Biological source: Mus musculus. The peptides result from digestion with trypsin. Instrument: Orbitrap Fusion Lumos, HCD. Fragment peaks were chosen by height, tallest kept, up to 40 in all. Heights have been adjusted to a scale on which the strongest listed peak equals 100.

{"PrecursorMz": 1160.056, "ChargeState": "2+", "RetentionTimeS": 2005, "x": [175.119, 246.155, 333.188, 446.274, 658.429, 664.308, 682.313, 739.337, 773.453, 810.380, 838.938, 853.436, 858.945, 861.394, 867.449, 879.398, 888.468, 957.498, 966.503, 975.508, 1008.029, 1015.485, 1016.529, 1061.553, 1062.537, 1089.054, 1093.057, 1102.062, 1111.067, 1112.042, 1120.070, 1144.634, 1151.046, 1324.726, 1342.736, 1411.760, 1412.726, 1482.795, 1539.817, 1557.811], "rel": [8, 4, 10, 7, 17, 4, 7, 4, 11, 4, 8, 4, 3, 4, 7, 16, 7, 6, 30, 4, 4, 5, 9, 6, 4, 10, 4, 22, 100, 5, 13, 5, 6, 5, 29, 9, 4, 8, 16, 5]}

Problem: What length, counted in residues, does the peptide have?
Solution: The peptide is 22 residues long.

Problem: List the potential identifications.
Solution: TSTPTGHGAS(ph)PTKQDDLVISAR (confidence 0.99)

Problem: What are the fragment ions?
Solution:
  175.119 y1
  246.155 y2
  333.188 y3
  446.274 y4
  658.429 y6
  664.308 b7-H2O
  682.313 b7
  739.337 b8
  773.453 y7
  810.380 b9
  838.938 y16-H3PO4^2
  867.449 y17-H3PO4^2
  879.398 b10-H3PO4
  888.468 y8
  966.503 y19-H3PO4^2
  1015.485 y19^2
  1016.529 y9
  1111.067 prec-H3PO4^2
  1144.634 y10
  1151.046 prec-H2O^2
  1324.726 y12-H2O
  1342.736 y12
  1411.760 y13-H3PO4
  1482.795 y14-H3PO4
  1539.817 y15-H3PO4

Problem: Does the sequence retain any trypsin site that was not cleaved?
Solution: The missed-cleavage count is 1, with no cut after K13.

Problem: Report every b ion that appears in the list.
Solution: b7, b8 and b9.